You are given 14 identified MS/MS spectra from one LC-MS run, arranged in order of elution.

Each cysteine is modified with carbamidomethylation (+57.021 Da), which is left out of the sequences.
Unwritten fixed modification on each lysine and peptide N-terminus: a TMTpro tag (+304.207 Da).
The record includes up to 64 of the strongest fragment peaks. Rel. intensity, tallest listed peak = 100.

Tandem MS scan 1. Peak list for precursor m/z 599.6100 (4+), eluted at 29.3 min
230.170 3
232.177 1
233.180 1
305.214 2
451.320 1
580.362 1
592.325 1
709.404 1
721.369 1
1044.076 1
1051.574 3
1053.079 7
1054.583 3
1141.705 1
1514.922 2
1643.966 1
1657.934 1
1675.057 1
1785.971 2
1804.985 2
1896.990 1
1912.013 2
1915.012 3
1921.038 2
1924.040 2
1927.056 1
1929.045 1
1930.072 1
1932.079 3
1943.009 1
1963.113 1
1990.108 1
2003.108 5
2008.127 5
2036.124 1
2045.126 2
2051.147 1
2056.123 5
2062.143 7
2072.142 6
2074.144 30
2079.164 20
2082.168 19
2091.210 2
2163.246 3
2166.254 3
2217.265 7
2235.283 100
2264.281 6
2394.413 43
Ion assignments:
451.320: y1+ +K
580.362: y2+ +E
709.404: y3+ +E
1141.705: y4+ +K
1675.057: y6+ +TK
592.325: b3+ +SAE
721.369: b4+ +E
305.214: tag ion
Proposed peptide: SAEETKKEEK (highly likely, 90%)

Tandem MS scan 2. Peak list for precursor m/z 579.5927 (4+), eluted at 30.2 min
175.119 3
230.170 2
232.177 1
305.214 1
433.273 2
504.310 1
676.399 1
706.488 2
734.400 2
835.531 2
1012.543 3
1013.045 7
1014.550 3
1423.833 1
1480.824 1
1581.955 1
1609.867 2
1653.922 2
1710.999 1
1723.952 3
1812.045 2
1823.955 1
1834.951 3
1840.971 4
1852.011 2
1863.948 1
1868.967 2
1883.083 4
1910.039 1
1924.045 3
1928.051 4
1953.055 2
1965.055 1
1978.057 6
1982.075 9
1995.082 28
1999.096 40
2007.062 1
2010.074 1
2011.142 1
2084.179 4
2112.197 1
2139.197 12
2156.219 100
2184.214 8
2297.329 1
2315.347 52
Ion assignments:
175.119: y1+ +R
706.488: y3+ +VK
835.531: y4+ +E
1581.955: y8+
1710.999: y9+ +E
1812.045: y10+ +T
1883.083: y11+ +A
433.273: b1+ +Q
504.310: b2+ +A
734.400: b4+ +TE
676.399: b7++ +NAK
1480.824: b8+ +E
1609.867: b9+ +E
2315.347: precursor+
305.214: tag ion
Proposed peptide: QATENAKEEVKR (highly likely, 90%)

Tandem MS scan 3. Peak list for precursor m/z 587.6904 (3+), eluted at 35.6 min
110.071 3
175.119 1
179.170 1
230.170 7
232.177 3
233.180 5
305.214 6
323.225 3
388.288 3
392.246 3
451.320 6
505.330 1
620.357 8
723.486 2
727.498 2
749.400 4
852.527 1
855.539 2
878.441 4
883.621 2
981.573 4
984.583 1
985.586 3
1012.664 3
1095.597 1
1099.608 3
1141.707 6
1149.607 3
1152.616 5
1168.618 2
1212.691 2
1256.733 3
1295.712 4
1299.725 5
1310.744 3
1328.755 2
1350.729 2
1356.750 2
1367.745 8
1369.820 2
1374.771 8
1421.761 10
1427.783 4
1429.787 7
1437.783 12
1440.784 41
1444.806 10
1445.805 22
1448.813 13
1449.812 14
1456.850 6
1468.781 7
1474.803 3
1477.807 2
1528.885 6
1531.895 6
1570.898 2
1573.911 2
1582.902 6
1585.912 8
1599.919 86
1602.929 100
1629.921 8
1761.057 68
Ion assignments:
451.320: y1+ +K
883.621: y2+ +K
1012.664: y3+ +E
1141.707: y4+ +E
1256.733: y5+ +D
1369.820: y6+ +L
392.246: b1+ +S
505.330: b2+ +L
620.357: b3+ +D
749.400: b4+ +E
878.441: b5+ +E
1310.744: b6+ +K
1761.057: precursor+
305.214: tag ion
Proposed peptide: SLDEEKK (highly likely, 90%)

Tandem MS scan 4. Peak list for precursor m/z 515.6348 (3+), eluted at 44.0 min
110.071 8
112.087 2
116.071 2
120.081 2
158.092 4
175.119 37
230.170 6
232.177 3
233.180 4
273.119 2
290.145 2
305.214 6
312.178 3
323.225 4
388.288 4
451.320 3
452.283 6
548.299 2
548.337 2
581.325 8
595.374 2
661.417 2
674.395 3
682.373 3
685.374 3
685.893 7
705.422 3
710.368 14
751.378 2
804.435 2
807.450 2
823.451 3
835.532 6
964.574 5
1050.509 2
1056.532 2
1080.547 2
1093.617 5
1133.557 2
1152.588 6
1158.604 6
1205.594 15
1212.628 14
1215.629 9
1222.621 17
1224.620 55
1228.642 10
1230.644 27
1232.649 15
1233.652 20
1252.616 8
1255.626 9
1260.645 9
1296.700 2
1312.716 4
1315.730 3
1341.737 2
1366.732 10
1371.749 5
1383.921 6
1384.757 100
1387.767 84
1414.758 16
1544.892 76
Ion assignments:
175.119: y1+ +R
290.145: y2+ +D
835.532: y4+ +IK
964.574: y5+ +E
1093.617: y6+ +E
452.283: b1+ +F
581.325: b2+ +E
710.368: b3+ +E
823.451: b4+ +I
685.893: b6++ +KD
158.092: y1-NH3+
273.119: y2-NH3+
705.422: y3-NH3+
682.373: a3+
1544.892: precursor+
112.087: imm(R-NH3)
120.081: imm(F)
305.214: tag ion
Proposed peptide: FEEIKDR (almost certain, 99%)

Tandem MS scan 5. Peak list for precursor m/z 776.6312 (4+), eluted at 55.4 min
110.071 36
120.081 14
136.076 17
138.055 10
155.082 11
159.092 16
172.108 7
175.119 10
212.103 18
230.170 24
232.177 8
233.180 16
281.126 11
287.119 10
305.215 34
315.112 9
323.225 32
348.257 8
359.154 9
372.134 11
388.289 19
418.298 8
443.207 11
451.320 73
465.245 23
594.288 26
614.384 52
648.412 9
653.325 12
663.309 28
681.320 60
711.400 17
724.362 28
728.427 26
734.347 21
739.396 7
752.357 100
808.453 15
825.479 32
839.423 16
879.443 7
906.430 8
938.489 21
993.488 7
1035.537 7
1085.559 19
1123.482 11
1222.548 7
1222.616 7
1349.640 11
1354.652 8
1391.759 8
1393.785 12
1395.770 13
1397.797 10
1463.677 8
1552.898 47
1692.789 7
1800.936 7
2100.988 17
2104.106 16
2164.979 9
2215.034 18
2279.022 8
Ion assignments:
451.320: y1+ +K
614.384: y2+ +Y
728.427: y3+ +N
825.479: y4+ +P
465.245: b1+ +C
594.288: b2+ +E
681.320: b3+ +S
752.357: b4+ +A
906.430: b6+ +PG
1123.482: b8+ +CG
1222.548: b9+ +V
1692.789: b12+ +WQR
2164.979: b16+
2279.022: b17+ +N
711.400: y3-NH3+
808.453: y4-NH3+
663.309: b3-H2O+
734.347: b4-H2O+
2100.988: b16-CH4SO+
2215.034: b17-CH4SO+
653.325: a3+
724.362: a4+
155.082: internal-PG
212.103: internal-NP
315.112: internal-PGC
372.134: internal-PGCG
136.076: imm(Y)
159.092: imm(W)
305.215: tag ion
Proposed peptide: CESAPGCGVWQRPM[Oxidation]IDNPNYK (almost certain, 99%)

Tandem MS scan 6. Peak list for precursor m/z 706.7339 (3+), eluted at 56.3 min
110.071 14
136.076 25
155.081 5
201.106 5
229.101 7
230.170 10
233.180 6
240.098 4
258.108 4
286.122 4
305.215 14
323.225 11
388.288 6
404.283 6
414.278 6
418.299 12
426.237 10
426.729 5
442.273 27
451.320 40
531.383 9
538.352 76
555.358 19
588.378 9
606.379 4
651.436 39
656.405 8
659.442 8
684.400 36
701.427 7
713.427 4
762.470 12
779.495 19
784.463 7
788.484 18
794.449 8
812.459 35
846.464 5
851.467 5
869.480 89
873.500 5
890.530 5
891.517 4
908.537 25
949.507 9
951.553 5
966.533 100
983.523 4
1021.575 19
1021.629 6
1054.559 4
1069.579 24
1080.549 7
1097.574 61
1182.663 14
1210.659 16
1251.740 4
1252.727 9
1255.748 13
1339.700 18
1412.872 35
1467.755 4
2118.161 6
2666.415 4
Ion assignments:
451.320: y1+ +K
538.352: y2+ +S
651.436: y3+ +L
779.495: y4+ +Q
908.537: y5+ +E
1021.629: y6+ +I
442.273: b1+ +H
555.358: b2+ +L
684.400: b3+ +E
812.459: b4+ +Q
869.480: b5+ +G
966.533: b6+ +P
1097.574: b7+ +M
1210.659: b8+ +I
1339.700: b9+ +E
1467.755: b10+ +Q
762.470: y4-NH3+
890.530: y5-H2O+
891.517: y5-NH3+
794.449: b4-H2O+
851.467: b5-H2O+
426.237: b5-H2O++
426.729: b5-NH3++
949.507: b6-NH3+
1080.549: b7-NH3+
414.278: a1+
656.405: a3+
784.463: a4+
1069.579: a7+
1182.663: a8+
155.081: internal-GP
201.106: internal-PM-CO
229.101: internal-PM
240.098: internal-EQ-H2O
258.108: internal-EQ
286.122: internal-GPM
110.071: imm(H)
305.215: tag ion
Proposed peptide: HLEQGPMIEQLSK (almost certain, 99%)

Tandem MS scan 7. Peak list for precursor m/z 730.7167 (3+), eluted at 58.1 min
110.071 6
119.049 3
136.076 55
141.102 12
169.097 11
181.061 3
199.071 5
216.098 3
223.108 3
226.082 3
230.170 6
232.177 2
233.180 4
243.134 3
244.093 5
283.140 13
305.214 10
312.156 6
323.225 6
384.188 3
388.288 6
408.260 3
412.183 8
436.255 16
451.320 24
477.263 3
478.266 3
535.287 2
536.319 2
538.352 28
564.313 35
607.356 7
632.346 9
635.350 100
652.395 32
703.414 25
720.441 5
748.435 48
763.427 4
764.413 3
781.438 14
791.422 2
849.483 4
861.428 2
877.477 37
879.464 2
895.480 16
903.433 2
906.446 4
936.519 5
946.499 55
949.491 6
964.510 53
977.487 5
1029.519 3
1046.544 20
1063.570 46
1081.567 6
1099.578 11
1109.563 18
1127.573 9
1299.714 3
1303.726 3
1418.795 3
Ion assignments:
451.320: y1+ +K
538.352: y2+ +S
652.395: y3+ +N
781.438: y4+ +E
895.480: y5+ +N
1063.570: y7+ +PA
436.255: b1+ +M
564.313: b2+ +Q
635.350: b3+ +A
748.435: b4+ +L
877.477: b5+ +E
964.510: b6+ +S
1127.573: b7+ +Y
763.427: y4-H2O+
764.413: y4-NH3+
949.491: y6-NH3+
1046.544: y7-NH3+
946.499: b6-H2O+
1109.563: b7-H2O+
408.260: a1+
536.319: a2+
607.356: a3+
720.441: a4+
849.483: a5+
936.519: a6+
1099.578: a7+
141.102: internal-PA-CO
169.097: internal-PA
216.098: internal-NE-CO
226.082: internal-NE-H2O
243.134: internal-LE
244.093: internal-NE
283.140: internal-PAN
412.183: internal-PANE
136.076: imm(Y)
305.214: tag ion
Proposed peptide: MQALESYPANENSK (almost certain, 99%)

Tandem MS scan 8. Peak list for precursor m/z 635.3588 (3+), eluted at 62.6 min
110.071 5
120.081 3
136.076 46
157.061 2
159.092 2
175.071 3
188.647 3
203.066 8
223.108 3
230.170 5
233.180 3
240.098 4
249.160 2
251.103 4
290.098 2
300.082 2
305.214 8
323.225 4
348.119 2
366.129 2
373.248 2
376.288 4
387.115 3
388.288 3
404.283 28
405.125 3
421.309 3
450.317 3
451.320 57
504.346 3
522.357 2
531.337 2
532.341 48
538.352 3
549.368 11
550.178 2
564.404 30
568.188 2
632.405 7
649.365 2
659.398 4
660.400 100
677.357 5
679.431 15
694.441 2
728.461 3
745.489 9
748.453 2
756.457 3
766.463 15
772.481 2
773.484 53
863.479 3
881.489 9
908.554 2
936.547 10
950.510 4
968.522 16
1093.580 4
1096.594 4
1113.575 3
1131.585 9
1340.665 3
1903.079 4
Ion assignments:
451.320: y1+ +K
564.404: y2+ +L
679.431: y3+ +D
766.463: y4+ +S
881.489: y5+ +D
968.522: y6+ +S
1131.585: y7+ +Y
404.283: b1+ +V
532.341: b2+ +Q
660.400: b3+ +Q
773.484: b4+ +I
936.547: b5+ +Y
1340.665: b9+
748.453: y4-H2O+
863.479: y5-H2O+
950.510: y6-H2O+
1113.575: y7-H2O+
756.457: b4-NH3+
376.288: a1+
504.346: a2+
632.405: a3+
745.489: a4+
908.554: a5+
175.071: internal-SD-CO
203.066: internal-SD
223.108: internal-YS-CO
251.103: internal-YS
290.098: internal-SDS
348.119: internal-YSD-H2O
366.129: internal-YSD
405.125: internal-SDSD
136.076: imm(Y)
305.214: tag ion
Proposed peptide: VQQIYSDSDLK (almost certain, 99%)

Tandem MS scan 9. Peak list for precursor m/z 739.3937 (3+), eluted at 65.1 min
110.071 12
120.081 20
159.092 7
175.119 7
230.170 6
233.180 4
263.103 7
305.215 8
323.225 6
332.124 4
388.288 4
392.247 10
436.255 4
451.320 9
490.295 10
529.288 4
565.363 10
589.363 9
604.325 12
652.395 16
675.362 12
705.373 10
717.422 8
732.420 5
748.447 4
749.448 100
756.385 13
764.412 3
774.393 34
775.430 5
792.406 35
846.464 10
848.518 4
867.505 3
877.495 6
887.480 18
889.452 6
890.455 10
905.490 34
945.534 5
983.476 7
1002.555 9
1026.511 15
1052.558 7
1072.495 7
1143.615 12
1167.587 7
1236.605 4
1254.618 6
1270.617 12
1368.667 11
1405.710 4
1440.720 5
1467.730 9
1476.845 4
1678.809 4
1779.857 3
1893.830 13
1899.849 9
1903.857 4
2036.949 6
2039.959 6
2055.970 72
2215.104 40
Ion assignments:
451.320: y1+ +K
565.363: y2+ +N
652.395: y3+ +S
749.448: y4+ +P
848.518: y5+ +V
392.247: b1+ +S
604.325: b3+ +PD
705.373: b4+ +T
792.406: b5+ +S
905.490: b6+ +I
1052.558: b7+ +F
1167.587: b8+ +D
1254.618: b9+ +S
1368.667: b10+ +N
1467.730: b11+ +V
732.420: y4-NH3+
945.534: y6-NH3+
774.393: b5-H2O+
887.480: b6-H2O+
1236.605: b9-H2O+
764.412: a5+
877.495: a6+
263.103: internal-FD
120.081: imm(F)
305.215: tag ion
Proposed peptide: SPDTSIFDSNVPSNK (almost certain, 99%)

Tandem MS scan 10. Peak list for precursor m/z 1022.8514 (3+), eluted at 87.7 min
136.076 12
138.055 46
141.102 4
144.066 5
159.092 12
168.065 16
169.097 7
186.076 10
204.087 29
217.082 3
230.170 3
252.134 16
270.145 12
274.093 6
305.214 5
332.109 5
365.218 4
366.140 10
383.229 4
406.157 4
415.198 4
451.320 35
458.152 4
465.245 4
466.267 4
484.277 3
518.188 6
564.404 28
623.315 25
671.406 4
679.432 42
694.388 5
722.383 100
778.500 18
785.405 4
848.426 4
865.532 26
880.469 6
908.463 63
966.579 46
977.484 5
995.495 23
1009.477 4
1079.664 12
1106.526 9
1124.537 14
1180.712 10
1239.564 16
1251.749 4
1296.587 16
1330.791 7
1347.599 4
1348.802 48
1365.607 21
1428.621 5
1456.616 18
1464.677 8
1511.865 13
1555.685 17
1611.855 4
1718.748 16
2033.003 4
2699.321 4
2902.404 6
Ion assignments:
451.320: y1+ +K
564.404: y2+ +L
679.432: y3+ +D
778.500: y4+ +V
865.532: y5+ +S
966.579: y6+ +T
1079.664: y7+ +I
1180.712: y8+ +T
1251.749: y9+ +A
1348.802: y10+ +P
1511.865: y11+ +Y
465.245: b1+ +C
623.315: b3+ +SA
722.383: b4+ +V
908.463: b5+ +W
995.495: b6+ +S
1124.537: b7+ +E
1239.564: b8+ +D
1296.587: b9+ +G
1456.616: b10+ +C
1555.685: b11+ +V
1718.748: b12+ +Y
1330.791: y10-H2O+
977.484: b6-H2O+
1106.526: b7-H2O+
694.388: a4+
880.469: a5+
1428.621: a10+
141.102: internal-PA-CO
169.097: internal-PA
217.082: internal-SE
252.134: internal-PAT-H2O
270.145: internal-PAT
332.109: internal-SED
383.229: internal-PATI
484.277: internal-PATIT
518.188: internal-WSED
136.076: imm(Y)
159.092: imm(W)
305.214: tag ion
Proposed peptide: CSAVWSEDGCVYPATITSVDLK (almost certain, 99%)

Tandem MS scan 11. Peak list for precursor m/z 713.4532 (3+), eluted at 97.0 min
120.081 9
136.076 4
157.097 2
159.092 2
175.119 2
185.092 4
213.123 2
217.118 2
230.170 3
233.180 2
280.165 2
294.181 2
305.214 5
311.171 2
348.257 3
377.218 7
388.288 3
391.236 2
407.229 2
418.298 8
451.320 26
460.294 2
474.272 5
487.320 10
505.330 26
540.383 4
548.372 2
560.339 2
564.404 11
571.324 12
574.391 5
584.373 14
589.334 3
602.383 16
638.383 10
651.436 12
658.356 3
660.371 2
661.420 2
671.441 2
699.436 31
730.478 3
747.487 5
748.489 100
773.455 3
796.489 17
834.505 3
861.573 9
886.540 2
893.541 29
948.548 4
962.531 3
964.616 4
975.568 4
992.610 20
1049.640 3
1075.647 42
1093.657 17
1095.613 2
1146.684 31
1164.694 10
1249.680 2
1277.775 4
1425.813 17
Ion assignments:
451.320: y1+ +K
564.404: y2+ +I
651.436: y3+ +S
748.489: y4+ +P
861.573: y5+ +L
418.298: b1+ +L
505.330: b2+ +S
602.383: b3+ +P
699.436: b4+ +P
796.489: b5+ +P
893.541: b6+ +P
992.610: b7+ +V
1093.657: b8+ +T
1164.694: b9+ +A
1277.775: b10+ +L
730.478: y4-H2O+
487.320: b2-H2O+
584.373: b3-H2O+
1075.647: b8-H2O+
1146.684: b9-H2O+
574.391: a3+
671.441: a4+
964.616: a7+
157.097: internal-SP-CO
185.092: internal-SP
294.181: internal-PPV
391.236: internal-PPPV
589.334: internal-PPPPVT
305.214: tag ion
Proposed peptide: LSPPPPVTALLPSIK (almost certain, 99%)

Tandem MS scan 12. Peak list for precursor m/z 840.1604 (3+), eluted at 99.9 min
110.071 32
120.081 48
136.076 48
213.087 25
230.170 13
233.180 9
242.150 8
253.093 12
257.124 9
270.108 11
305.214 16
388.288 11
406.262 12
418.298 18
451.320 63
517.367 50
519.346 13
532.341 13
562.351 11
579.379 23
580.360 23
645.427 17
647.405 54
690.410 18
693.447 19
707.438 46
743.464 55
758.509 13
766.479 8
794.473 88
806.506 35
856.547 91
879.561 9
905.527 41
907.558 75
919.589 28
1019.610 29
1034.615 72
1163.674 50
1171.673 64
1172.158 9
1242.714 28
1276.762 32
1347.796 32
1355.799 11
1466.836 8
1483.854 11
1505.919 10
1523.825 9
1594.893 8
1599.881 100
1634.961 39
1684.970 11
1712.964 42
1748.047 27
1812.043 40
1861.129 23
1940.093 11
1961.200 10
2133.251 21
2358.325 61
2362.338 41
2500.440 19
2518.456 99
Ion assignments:
451.320: y1+ +K
579.379: y2+ +Q
707.438: y3+ +Q
806.506: y4+ +V
919.589: y5+ +L
1034.615: y6+ +D
1171.673: y7+ +H
1242.714: y8+ +A
1355.799: y9+ +L
1483.854: y10+ +Q
406.262: b1+ +T
519.346: b2+ +L
647.405: b3+ +Q
794.473: b4+ +F
907.558: b5+ +I
1163.674: b7+ +QQ
1276.762: b8+ +L
1347.796: b9+ +A
1599.881: b11+ +HD
1712.964: b12+ +L
1812.043: b13+ +V
1940.093: b14+ +Q
562.351: y2-NH3+
690.410: y3-NH3+
1594.893: y11-NH3+
1466.836: b10-H2O+
766.479: a4+
879.561: a5+
1684.970: a12+
2518.456: precursor+
242.150: internal-LQ
253.093: internal-HD
257.124: internal-QQ
110.071: imm(H)
120.081: imm(F)
305.214: tag ion
Proposed peptide: TLQFIQQLAHDLVQQK (almost certain, 99%)
Likely also present: LVPEIYFAEMDPDLEK [z=3] - b2+ 517.367, y2+ 580.360, y3+ 693.447, b4+ 743.464, b5+ 856.547, y5+ 905.527, b6+ 1019.610

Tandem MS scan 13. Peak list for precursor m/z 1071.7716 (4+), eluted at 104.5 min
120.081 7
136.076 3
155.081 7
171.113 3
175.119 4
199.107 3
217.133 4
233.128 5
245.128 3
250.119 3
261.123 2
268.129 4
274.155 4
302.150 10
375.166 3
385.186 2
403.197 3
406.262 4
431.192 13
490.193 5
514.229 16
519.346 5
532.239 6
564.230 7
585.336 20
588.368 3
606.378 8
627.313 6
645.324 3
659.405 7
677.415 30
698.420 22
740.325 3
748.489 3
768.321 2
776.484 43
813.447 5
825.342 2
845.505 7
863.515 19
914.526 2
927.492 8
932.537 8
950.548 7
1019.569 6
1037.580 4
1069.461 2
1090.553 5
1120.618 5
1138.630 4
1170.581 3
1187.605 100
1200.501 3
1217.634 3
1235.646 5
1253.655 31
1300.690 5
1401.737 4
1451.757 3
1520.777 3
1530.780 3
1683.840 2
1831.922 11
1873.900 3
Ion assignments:
175.119: y1+ +R
585.336: y5+
698.420: y6+ +L
813.447: y7+ +D
927.492: y8+ +N
1090.553: y9+ +Y
1187.605: y10+ +P
1300.690: y11+ +I
1401.737: y12+ +T
1530.780: y13+ +E
1831.922: y16+ +PGF
406.262: b1+ +T
519.346: b2+ +L
606.378: b3+ +S
677.415: b4+ +A
776.484: b5+ +V
863.515: b6+ +S
950.548: b7+ +S
1037.580: b8+ +S
1138.630: b9+ +T
1253.655: b10+ +D
1451.757: b12+ +PT
1873.900: b16+
1170.581: y10-NH3+
588.368: b3-H2O+
659.405: b4-H2O+
845.505: b6-H2O+
932.537: b7-H2O+
1019.569: b8-H2O+
1120.618: b9-H2O+
1235.646: b10-H2O+
1520.777: b13-H2O+
1683.840: b14-H2O+
748.489: a5+
155.081: internal-GP
171.113: internal-AV
199.107: internal-PT
217.133: internal-PF-CO
233.128: internal-PY-CO
245.128: internal-PF
261.123: internal-PY
302.150: internal-FGP
375.166: internal-PYN
431.192: internal-PGFE
490.193: internal-PYND
532.239: internal-PGFET
564.230: internal-PTSYD
645.324: internal-PGFETI
120.081: imm(F)
136.076: imm(Y)
Proposed peptide: TLSAVSSSTDPTSYDGFGPFMPGFETIPYNDLPALER (almost certain, 99%)

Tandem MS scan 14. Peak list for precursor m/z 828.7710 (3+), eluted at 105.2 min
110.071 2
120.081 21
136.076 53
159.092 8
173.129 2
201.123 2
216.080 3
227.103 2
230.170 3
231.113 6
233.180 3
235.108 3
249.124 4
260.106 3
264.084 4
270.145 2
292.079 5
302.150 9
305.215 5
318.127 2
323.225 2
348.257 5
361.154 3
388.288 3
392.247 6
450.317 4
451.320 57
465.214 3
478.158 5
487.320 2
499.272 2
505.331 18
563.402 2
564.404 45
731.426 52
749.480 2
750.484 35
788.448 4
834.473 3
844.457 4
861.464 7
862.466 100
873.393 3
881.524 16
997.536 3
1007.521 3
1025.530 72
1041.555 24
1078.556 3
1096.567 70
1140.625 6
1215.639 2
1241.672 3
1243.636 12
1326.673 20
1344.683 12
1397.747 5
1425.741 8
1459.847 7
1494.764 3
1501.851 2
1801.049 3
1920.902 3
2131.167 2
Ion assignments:
451.320: y1+ +K
564.404: y2+ +L
750.484: y3+ +W
881.524: y4+ +M
1041.555: y5+ +C
1140.625: y6+ +V
1241.672: y7+ +T
392.247: b1+ +S
505.331: b2+ +L
731.426: b4+ +PE
862.466: b5+ +M
1025.530: b6+ +Y
1096.567: b7+ +A
1243.636: b8+ +F
1344.683: b9+ +T
1920.902: b13+
487.320: b2-H2O+
844.457: b5-H2O+
1007.521: b6-H2O+
1078.556: b7-H2O+
1326.673: b9-H2O+
1425.741: b10-H2O+
834.473: a5+
997.536: a6+
1215.639: a8+
173.129: internal-TV-CO
201.123: internal-TV
227.103: internal-PE
231.113: internal-FT-H2O
235.108: internal-YA
249.124: internal-FT
260.106: internal-VC
264.084: internal-CM-CO
292.079: internal-CM
318.127: internal-MW
361.154: internal-TVC
478.158: internal-CMW
120.081: imm(F)
136.076: imm(Y)
159.092: imm(W)
305.215: tag ion
Proposed peptide: SLPEMYAFTVCMWLK (almost certain, 99%)

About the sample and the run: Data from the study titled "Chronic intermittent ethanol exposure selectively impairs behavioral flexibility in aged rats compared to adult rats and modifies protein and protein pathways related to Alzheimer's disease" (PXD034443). organism=Rattus norvegicus. Sample conditions: material: hippocampus; time: aged (70 weeks old at start); tmt mix: ethanol gavage and water gavage rats; fraction: 1. Proteins were proteolysed with trypsin. Note that the instrument was Q Exactive HF.